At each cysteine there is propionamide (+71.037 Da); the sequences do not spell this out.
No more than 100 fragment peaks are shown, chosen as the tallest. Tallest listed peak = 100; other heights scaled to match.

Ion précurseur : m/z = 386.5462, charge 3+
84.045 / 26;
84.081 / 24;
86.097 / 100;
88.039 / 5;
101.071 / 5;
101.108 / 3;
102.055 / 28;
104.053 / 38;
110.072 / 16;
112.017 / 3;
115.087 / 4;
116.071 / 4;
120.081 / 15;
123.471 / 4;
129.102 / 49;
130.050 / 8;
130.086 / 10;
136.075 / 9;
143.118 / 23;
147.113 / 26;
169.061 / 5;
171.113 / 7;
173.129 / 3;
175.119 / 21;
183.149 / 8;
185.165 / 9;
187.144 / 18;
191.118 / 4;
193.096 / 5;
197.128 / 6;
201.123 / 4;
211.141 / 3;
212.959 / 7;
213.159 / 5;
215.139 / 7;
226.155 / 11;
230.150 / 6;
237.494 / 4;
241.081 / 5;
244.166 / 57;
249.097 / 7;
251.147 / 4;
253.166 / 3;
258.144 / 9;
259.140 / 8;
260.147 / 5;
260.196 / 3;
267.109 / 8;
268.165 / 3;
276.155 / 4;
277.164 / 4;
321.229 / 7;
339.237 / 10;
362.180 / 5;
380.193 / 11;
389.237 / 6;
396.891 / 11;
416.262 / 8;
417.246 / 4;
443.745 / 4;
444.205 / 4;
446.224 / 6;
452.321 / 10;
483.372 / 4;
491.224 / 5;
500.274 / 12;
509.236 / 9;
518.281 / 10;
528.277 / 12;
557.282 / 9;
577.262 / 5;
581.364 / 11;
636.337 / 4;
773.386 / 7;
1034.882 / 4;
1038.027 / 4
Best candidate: KPLLEMSDPK
Conf.: 0.99
Modified residues: none
Chemical formula: C51H88N12O16S
Monoisotopic mass: 1156.6162 Da
Mass error: +0.5 ppm
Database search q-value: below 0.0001
Protein match: Ribosome-releasing factor 2, mitochondrial (GFM2, A6QNM2)
Protein's organism: Bos taurus
Order not fixed by the main ion series: K1-P2, S7-D8
Peak labels: 147.113 y1+, 244.166 y2+, 446.224 y4+, 577.262 y5+, 226.155 b2+, 339.237 b3+, 452.321 b4+, 581.364 b5+, 129.102 y1-H2O+, 130.086 y1-NH3+, 321.229 b3-H2O+, 101.108 a1+, 84.045 imm. E-H2O, 84.081 imm. K-NH3, 86.097 imm. L/I, 88.039 imm. D, 102.055 imm. E, 104.053 imm. M

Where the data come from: Biological source: Bos taurus. Conditions of this sample: strain: German Holstein; material: kidney cortex and medulla; medium: total mixed ration, 15% crude protein. Proteins were cut into peptides with trypsin. Acquired on Q Exactive HF.